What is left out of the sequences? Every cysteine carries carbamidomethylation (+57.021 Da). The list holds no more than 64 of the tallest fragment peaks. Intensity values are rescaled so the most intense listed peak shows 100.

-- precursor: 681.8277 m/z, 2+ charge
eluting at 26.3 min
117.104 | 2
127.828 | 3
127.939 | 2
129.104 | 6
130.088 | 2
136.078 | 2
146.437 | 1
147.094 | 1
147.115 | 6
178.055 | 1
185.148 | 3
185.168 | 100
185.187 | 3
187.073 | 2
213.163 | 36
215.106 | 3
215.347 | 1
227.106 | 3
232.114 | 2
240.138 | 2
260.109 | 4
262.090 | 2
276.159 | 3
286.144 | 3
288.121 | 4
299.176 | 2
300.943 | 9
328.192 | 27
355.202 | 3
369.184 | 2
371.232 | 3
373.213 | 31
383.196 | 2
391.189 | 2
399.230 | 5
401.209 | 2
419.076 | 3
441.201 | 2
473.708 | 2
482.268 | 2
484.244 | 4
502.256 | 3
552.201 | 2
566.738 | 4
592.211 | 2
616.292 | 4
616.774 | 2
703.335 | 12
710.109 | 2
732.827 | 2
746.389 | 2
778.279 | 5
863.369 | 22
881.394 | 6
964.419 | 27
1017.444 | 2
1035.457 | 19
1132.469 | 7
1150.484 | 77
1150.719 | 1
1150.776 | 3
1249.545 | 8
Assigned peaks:
| m/z | ion |
|---|---|
| 147.115 | y1 |
| 276.159 | y2 |
| 373.213 | y3 |
| 502.256 | y4 |
| 703.335 | y6 |
| 863.369 | y7 |
| 964.419 | y8 |
| 1035.457 | y9 |
| 1150.484 | y10 |
| 1249.545 | y11 |
| 213.163 | b2 |
| 328.192 | b3 |
| 399.230 | b4 |
| 129.104 | y1-H2O |
| 130.088 | y1-NH3 |
| 355.202 | y3-H2O |
| 484.244 | y4-H2O |
| 473.708 | y8-H2O++ |
| 1017.444 | y9-H2O |
| 1132.469 | y10-H2O |
| 566.738 | y10-H2O++ |
| 616.774 | y11-NH3++ |
| 482.268 | b5-H2O |
| 185.168 | a2 |
| 371.232 | a4 |
| 187.073 | int DA |
| 215.106 | int VD |
| 227.106 | int EP |
| 262.090 | int TC |
| 286.144 | int VDA |
| 288.121 | int DAT |
Candidate: IVDATCSNEPEK
Est. probability: 90%
Calculated mass: 1361.6133 Da | Precursor error: +20.2 ppm | Protein's organism: Brochothrix thermosphacta | Measured neutral mass: 1361.641 Da | Order not shown by the fragments: S7-N8

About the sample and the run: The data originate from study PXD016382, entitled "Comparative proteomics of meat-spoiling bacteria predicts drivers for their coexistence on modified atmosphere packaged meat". Sample details: material: bacterial cells; medium: meat simulation medium; time: exponential growth phase. Digestion enzyme: trypsin. Instrument used: Q Exactive HF-X. Fragmentation used: HCD.